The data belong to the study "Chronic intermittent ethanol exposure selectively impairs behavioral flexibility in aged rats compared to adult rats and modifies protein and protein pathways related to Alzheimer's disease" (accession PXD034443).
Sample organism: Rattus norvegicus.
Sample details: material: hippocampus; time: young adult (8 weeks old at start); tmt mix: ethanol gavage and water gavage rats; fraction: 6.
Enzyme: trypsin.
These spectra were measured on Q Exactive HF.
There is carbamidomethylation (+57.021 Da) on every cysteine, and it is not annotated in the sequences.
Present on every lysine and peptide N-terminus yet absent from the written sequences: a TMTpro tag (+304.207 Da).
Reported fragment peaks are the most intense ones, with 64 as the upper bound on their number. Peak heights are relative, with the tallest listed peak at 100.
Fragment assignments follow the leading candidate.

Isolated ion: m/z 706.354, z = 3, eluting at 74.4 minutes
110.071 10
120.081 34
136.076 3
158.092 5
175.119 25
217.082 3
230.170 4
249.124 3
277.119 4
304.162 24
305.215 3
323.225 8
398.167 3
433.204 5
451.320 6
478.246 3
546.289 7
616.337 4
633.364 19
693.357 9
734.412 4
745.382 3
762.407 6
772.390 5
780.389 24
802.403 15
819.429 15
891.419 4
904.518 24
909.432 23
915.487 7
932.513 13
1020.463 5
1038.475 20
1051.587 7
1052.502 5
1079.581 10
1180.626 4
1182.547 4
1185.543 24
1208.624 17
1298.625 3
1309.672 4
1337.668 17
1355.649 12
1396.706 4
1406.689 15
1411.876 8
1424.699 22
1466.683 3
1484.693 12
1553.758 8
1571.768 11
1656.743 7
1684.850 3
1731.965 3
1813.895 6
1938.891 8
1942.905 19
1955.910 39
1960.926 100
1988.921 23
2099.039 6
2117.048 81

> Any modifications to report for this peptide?
No modifications to list.

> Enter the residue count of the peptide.
It has 15 residues.

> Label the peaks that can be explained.
y1 +R = 175.119, y2 +E = 304.162, y3 +E = 433.204, y4 +I = 546.289, y5 +F = 693.357, y6 +S = 780.389, y7 +E = 909.432, y8 +E = 1038.475, y9 +F = 1185.543, y10 +I = 1298.625, y11 +G = 1355.649, y12 +E = 1484.693, y14 +GD = 1656.743, b3 +RGD = 633.364, b4 +E = 762.407, b5 +G = 819.429, b6 +I = 932.513, b7 +F = 1079.581, b8 +E = 1208.624, b9 +E = 1337.668, b10 +S = 1424.699, b11 +F = 1571.768, b12 +I = 1684.850, b13 +E = 1813.895, y1-NH3 = 158.092, y7-H2O = 891.419, y8-H2O = 1020.463, y12-H2O = 1466.683, b3-NH3 = 616.337, b4-NH3 = 745.382, b5-NH3 = 802.403, b6-NH3 = 915.487, b10-H2O = 1406.689, b11-H2O = 1553.758, a4 = 734.412, a6 = 904.518, a7 = 1051.587, a8 = 1180.626, a9 = 1309.672, a10 = 1396.706, precursor = 2117.048, internal ES = 217.082, internal FE-CO = 249.124, internal FE = 277.119, imm(F) = 120.081, whole tag = 305.215

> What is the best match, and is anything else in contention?
RGDEGIFEESFIEER
P(correct): 99%
Not ruled out: nothing close

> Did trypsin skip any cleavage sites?
Uncut after R1; total 1.

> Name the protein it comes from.
RCG36369, isoform CRA_b (rCG_36369, A6IQ98), residues 150 to 164 (not unique: other genes encoding it, 1).

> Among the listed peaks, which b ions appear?
b3, b4, b5, b6, b7, b8, b9, b10, b11, b12 and b13.